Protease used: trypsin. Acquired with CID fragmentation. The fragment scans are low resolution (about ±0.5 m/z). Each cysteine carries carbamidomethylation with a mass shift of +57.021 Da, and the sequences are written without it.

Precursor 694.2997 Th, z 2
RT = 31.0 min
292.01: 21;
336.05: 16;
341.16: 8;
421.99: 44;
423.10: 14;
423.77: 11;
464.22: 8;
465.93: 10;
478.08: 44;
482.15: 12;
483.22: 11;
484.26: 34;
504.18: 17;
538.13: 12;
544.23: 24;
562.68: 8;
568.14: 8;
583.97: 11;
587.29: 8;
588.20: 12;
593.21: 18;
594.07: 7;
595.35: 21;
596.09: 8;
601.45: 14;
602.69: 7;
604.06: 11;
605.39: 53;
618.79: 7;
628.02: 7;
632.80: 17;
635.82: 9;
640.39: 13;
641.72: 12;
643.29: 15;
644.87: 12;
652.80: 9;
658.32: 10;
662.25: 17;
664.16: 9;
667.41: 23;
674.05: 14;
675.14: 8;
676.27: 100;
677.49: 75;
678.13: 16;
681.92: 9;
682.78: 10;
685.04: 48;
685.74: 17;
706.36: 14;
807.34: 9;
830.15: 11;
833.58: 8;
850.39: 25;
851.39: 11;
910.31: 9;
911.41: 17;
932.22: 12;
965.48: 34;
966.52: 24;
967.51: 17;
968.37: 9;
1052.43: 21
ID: [-17.0265]-QSHSDGSLDTMAR (confident)
Calculated monoisotopic mass: 1386.5834 Da | Precursor mass error: +1.0 ppm | Measured neutral mass: 1386.585 Da | Residues the ladder does not order: Q1-H3, G6-S7, T10-R13
Fragment annotation: b3 at 336.05; b4 at 423.10; y4 at 478.08; b5 at 538.13; b11-H2O 2+ at 562.68; y5 at 593.21; y5 isotope at 594.07; b7-H2O at 664.16; precursor-H2O 2+ at 685.04; y6 at 706.36; y8 at 850.39; y8 isotope at 851.39; b9 at 910.31; y9 at 965.48; y9 isotope at 966.52; y10 at 1052.43